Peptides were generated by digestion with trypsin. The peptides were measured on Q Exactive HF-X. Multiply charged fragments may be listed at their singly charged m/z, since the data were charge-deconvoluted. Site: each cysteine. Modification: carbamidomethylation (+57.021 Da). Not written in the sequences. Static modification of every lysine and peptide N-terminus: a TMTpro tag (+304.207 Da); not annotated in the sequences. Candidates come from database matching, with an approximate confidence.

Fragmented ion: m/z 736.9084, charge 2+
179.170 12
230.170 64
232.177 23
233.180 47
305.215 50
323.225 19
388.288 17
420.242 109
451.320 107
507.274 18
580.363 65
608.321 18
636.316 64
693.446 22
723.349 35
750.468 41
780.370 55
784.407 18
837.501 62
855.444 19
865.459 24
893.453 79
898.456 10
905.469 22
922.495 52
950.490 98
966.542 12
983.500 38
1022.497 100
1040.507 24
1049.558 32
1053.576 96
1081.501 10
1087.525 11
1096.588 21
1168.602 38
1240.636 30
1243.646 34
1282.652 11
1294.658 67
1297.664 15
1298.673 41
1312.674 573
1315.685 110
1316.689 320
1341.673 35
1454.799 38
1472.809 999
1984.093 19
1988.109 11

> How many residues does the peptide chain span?
8 amino acid residues.

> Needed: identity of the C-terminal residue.
K (lysine).

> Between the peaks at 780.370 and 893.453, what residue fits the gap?
The match is leucine or isoleucine (L/I): gap 113.083, residue mass 113.084.

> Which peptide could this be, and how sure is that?
DSESGLEK
Estimated confidence: 0.99

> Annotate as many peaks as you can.
- whole tag, 305.215
- b1, 420.242
- y1, 451.320
- b2, 507.274
- y2, 580.363
- a3, 608.321
- b3, 636.316
- y3, 693.446
- b4, 723.349
- y4, 750.468
- b5, 780.370
- y5, 837.501
- a6, 865.459
- b6, 893.453
- y6, 966.542
- b7, 1022.497
- y7, 1053.576
- prec, 1472.809

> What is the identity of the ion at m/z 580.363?
Identity of m/z 580.363: y2 - the last 2 residues (EK), charge 1+.

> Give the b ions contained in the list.
b1, b2, b3, b4, b5, b6 and b7.